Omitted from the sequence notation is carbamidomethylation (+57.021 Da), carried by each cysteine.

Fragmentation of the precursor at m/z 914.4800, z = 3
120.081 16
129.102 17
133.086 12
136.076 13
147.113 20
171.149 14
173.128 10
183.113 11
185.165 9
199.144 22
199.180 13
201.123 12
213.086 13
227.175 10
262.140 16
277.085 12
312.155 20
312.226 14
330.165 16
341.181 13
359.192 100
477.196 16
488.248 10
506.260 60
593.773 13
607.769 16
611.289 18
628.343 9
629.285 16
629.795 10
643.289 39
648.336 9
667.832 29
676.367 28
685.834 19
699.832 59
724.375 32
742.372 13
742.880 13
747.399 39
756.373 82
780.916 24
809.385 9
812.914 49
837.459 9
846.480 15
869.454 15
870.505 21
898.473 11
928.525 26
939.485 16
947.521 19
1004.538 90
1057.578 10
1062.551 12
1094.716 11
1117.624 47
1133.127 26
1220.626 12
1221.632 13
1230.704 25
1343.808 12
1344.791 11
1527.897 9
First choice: LSEM[Oxidation]PQTHHHALLLLGTVAGIFPDK (99%)
Modifications: oxidation on M4; Theoretical neutral mass: 2740.4371 Da; Species: Homo sapiens; Order not fixed by the main ion series: L1-S2, P5-H10, T17-V18, G20-I21
Fragment matches:
| m/z | ion |
|---|---|
| 120.081 | imm(F) |
| 129.102 | y(1)-18 |
| 147.113 | y(1) |
| 173.128 | a(2) |
| 183.113 | b(2)-18 |
| 199.180 | int LL-28 |
| 201.123 | b(2) |
| 213.086 | int PD |
| 227.175 | int LL |
| 262.140 | y(2) |
| 277.085 | int EM[Oxidation] |
| 312.155 | b(3)-18 |
| 330.165 | b(3) |
| 341.181 | y(3)-18 |
| 359.192 | y(3) |
| 477.196 | b(4) |
| 488.248 | y(4)-18 |
| 506.260 | y(4) |
| 607.769 | b(10)^2+ |
| 643.289 | b(11)^2+ |
| 676.367 | y(6) |
| 699.832 | b(12)^2+ |
| 747.399 | y(7) |
| 756.373 | b(13)^2+ |
| 812.914 | b(14)^2+ |
| 869.454 | b(15)^2+ |
| 939.485 | b(17)-18^2+ |
| 947.521 | y(9) |
| 1004.538 | y(10) |
| 1117.624 | y(11) |
| 1133.127 | y(21)^2+ |
| 1230.704 | y(12) |
| 1527.897 | y(15) |

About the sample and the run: Sample species: Homo sapiens. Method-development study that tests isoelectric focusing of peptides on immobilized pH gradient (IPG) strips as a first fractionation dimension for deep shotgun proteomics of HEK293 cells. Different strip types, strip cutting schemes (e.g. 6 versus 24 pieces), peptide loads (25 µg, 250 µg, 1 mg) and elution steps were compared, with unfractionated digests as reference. Sample details: run type: fraction series; strain: HEK293; material: cells; dose: 250 µg peptide; fraction: 05. Proteins were cut into peptides with trypsin. These are HCD spectra.